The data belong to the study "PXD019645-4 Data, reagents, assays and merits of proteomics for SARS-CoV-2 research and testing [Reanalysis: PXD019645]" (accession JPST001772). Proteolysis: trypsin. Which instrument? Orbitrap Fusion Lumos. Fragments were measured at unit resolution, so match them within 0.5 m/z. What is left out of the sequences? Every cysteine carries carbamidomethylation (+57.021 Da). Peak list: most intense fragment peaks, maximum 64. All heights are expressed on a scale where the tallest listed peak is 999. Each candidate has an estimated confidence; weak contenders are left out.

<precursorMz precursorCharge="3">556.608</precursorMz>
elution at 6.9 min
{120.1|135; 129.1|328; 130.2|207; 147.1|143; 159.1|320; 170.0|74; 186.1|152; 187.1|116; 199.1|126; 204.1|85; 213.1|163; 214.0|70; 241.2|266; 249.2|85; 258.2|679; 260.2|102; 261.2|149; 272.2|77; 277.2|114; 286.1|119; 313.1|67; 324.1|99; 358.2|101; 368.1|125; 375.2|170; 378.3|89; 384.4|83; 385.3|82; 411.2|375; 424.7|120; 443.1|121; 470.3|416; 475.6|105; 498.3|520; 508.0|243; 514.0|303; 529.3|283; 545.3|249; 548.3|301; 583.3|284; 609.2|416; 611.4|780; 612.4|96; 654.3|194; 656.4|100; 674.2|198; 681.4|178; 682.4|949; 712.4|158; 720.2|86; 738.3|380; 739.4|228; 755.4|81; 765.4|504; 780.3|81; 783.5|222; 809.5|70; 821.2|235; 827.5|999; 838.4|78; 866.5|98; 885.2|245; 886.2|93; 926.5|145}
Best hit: DRLLLATM[Oxidation]ESM[Oxidation]NGGK
Probability: 0.99
Mods: oxidation on M8 and oxidation on M11 | Formula: C67H118N20O25S2 | Calculated mass: 1666.8018 Da | Share of listed intensity explained: 36% | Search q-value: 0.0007
Peak identities:
{120.1|135 <?>; 129.1|328 <y1-H2O>; 130.2|207 <?>; 147.1|143 <y1>; 159.1|320 <?>; 170.0|74 <?>; 186.1|152 <y2-H2O>; 187.1|116 <?>; 199.1|126 <?>; 204.1|85 <y2>; 213.1|163 <?>; 214.0|70 <?>; 241.2|266 <?>; 249.2|85 <?>; 258.2|679 <?>; 260.2|102 <?>; 261.2|149 <y3>; 272.2|77 <b2>; 277.2|114 <?>; 286.1|119 <?>; 313.1|67 <?>; 324.1|99 <?>; 358.2|101 <?>; 368.1|125 <?>; 375.2|170 <y4>; 378.3|89 <?>; 384.4|83 <?>; 385.3|82 <?>; 411.2|375 <?>; 424.7|120 <?>; 443.1|121 <y8++>; 470.3|416 <?>; 475.6|105 <?>; 498.3|520 <b4>; 508.0|243 <?>; 514.0|303 <?>; 529.3|283 <y10++>; 545.3|249 <?>; 548.3|301 <?>; 583.3|284 <?>; 609.2|416 <y6>; 611.4|780 <b5>; 612.4|96 <b5 M+1>; 654.3|194 <?>; 656.4|100 <?>; 674.2|198 <?>; 681.4|178 <?>; 682.4|949 <b6>; 712.4|158 <?>; 720.2|86 <?>; 738.3|380 <y7>; 739.4|228 <y7 M+1>; 755.4|81 <?>; 765.4|504 <?>; 780.3|81 <?>; 783.5|222 <b7>; 809.5|70 <?>; 821.2|235 <?>; 827.5|999 <?>; 838.4|78 <?>; 866.5|98 <?>; 885.2|245 <?>; 886.2|93 <?>; 926.5|145 <?>}